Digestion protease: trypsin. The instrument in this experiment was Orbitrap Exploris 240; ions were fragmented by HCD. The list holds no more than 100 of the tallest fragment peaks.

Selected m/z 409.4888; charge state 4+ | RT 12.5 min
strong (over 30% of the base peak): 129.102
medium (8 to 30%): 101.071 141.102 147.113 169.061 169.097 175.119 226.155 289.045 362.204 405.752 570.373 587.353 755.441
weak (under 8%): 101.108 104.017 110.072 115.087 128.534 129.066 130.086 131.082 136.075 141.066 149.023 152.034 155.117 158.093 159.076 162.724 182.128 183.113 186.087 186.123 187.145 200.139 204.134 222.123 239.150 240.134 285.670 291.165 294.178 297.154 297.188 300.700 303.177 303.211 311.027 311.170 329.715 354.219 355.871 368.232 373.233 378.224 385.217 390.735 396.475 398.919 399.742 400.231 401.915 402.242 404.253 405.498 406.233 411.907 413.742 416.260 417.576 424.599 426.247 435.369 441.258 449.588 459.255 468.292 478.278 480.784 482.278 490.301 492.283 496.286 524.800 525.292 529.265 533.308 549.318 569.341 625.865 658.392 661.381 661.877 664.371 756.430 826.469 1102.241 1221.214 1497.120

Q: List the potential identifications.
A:
1. GQKAPAQKAPAPKASGK, 99%

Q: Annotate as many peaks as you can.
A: y1 147.113, y2 204.134, y3 291.165, y4 362.204, y5 490.301, y6 587.353, y6 2+ 294.178, y7 658.392, y8 755.441, y8 2+ 378.224, y9 826.469, y9 2+ 413.742, y13 2+ 625.865, y13 3+ 417.576, y14 2+ 661.381, y14 3+ 441.258, b2 186.087, b4 385.217, b5 482.278, b11 2+ 524.800, y1-H2O 129.102, y1-NH3 130.086, y2-H2O 186.123, y6-H2O 569.341, y6-NH3 2+ 285.670, y11-NH3 2+ 533.308, b2-NH3 169.061, b3-NH3 297.154, b14-NH3 2+ 664.371, a2 158.093, APA internal 240.134, PAQKA internal 496.286, immonium Q 101.071, immonium K 101.108, y14 2+ isotope 661.877